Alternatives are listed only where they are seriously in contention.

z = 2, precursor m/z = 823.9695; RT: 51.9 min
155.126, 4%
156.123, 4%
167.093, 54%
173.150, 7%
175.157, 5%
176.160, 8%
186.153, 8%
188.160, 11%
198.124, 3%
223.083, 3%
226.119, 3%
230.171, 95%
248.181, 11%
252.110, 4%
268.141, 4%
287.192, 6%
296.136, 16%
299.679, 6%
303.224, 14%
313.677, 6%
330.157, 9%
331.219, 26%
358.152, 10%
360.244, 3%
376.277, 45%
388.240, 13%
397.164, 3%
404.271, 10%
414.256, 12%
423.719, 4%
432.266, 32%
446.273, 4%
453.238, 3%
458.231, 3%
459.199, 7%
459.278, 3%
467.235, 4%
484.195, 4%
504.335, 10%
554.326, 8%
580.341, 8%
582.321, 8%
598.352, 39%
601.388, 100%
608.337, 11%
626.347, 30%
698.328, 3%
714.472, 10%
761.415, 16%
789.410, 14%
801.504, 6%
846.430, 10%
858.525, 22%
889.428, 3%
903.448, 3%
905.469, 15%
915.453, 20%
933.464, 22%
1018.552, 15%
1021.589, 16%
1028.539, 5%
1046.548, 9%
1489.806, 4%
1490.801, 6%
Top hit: [TMT6plex]-TTH[Carbamidomethyl]YGSLPQK[TMT6plex] (highly likely)
Elemental formula: C68[13C]8H121N17[15N]2O21
Calculated monoisotopic mass: 1645.9194 Da
Precursor mass error: +3.1 ppm
Species: Mus musculus
Order taken from the database: none
Annotation:
y(3) 601.388
cleaved tag 230.171
y(1) 376.277
a(3) 598.352
b(2) 432.266
b(3) 626.347
b(1) 331.219
y(6) 858.525
b(6) 933.464
b(6)-18 915.453
int(TH[Carbamidomethyl]) 296.136
a(4) 761.415
y(7) 1021.589
a(6) 905.469
a(7) 1018.552
a(1) 303.224
b(4) 789.410
b(2)-18 414.256
y(8)^2 608.337
b(5) 846.430
int(H[Carbamidomethyl]Y) 358.152
y(2) 504.335
a(2) 404.271
y(4) 714.472
int(H[Carbamidomethyl]Y-28) 330.157
b(7) 1046.548
int(TH[Carbamidomethyl]Y) 459.199
y(5) 801.504
b(7)-18 1028.539
b(6)^2 467.235
int(TH[Carbamidomethyl]-28) 268.141
b(5)^2 423.719
b(6)-18^2 458.231
int(PQ) 226.119
int(PQ-28) 198.124

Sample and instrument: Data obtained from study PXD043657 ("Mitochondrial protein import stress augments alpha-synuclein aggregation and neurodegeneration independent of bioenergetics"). The biological source of the sample is Mus musculus. The sample: material: spinal cord, Triton X-100 insoluble fraction; extract: 0.5% Triton X-100 insoluble fraction. Protein digestion was performed with trypsin. The mass spectrometer was Orbitrap Fusion Lumos.